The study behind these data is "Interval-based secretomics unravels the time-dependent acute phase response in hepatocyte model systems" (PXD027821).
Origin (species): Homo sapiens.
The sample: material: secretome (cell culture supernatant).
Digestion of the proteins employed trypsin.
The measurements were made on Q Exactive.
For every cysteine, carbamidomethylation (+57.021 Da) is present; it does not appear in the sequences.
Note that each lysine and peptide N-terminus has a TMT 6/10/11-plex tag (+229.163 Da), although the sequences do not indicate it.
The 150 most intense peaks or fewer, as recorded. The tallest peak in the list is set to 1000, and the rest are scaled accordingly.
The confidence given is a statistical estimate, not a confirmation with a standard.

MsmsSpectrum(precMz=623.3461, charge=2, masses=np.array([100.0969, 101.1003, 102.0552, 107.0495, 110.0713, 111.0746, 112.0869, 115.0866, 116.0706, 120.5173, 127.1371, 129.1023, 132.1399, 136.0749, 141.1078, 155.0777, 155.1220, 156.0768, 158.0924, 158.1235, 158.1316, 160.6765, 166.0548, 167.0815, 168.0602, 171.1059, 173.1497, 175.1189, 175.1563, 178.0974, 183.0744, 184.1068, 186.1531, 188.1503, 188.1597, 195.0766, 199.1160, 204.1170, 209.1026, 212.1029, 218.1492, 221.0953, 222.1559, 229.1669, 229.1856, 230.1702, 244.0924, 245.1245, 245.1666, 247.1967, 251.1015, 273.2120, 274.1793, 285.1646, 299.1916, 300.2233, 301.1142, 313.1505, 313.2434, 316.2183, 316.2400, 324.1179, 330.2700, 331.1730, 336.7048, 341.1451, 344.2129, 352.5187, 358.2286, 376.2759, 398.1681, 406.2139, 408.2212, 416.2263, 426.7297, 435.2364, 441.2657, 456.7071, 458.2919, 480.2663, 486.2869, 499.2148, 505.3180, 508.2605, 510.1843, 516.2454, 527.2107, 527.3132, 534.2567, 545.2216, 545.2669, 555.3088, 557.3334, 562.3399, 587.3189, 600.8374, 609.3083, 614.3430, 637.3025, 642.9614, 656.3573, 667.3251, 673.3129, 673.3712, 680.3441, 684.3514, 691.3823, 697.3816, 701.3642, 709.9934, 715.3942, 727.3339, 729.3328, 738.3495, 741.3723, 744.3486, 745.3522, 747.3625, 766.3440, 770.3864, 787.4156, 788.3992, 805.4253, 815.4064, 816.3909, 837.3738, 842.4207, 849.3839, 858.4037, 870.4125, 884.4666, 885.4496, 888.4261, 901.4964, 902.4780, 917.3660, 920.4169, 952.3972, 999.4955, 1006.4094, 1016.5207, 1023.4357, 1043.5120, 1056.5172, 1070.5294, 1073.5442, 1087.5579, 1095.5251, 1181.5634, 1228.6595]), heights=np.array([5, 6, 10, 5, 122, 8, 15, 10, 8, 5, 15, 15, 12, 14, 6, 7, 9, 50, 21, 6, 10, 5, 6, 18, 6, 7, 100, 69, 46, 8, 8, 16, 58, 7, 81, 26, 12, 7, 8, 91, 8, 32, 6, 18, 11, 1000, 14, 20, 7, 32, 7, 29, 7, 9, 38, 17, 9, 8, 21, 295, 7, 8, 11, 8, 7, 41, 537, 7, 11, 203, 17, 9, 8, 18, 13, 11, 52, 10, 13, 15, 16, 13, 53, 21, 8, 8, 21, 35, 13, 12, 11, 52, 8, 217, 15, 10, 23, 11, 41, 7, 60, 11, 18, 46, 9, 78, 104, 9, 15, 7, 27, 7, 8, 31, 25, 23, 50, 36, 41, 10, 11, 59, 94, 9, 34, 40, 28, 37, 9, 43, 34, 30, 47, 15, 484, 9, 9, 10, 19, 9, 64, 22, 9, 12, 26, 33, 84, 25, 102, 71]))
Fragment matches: whole tag (230.1702) | b_1 (344.2129) | y_6 (902.4780) | a_1 (316.2183) | y_3 (562.3399) | y_1 (376.2759) | y_4 (691.3823) | y_5 (805.4253) | int PN (212.1029) | b_4 (684.3514) | a_4 (656.3573) | y_5-NH3 (788.3992) | y_2 (505.3180) | b_3 (555.3088) | b_2 (441.2657) | y_4-H2O (673.3712) | b_6 (870.4125) | int PNE (341.1451) | a_3 (527.3132) | y_6-H2O (884.4666) | y_6-NH3 (885.4496) | a_6 (842.4207) | b_5 (741.3723) | int PNEGE (527.2107) | int PNEG (398.1681) | int PN-CO (184.1068) | reporter ion (127.1371) | int NE (244.0924) | parent-H2O(2+) (614.3430) | y_5-H2O (787.4156) | b_4-NH3 (667.3251) | imm(E) (102.0552) | int NEG (301.1142)
Likeliest peptide: NPNEGEK
Estimated confidence: almost certain
Other contenders: -
Modified residues: only the fixed ones
Elemental formula: C47[13C]8H90N12[15N]2O18
Calculated mass: 1244.6767 Da
Precursor mass error: +0.8 ppm
Explained intensity: 61%
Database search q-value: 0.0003
Organism: Homo sapiens
Stretches of unproven order: none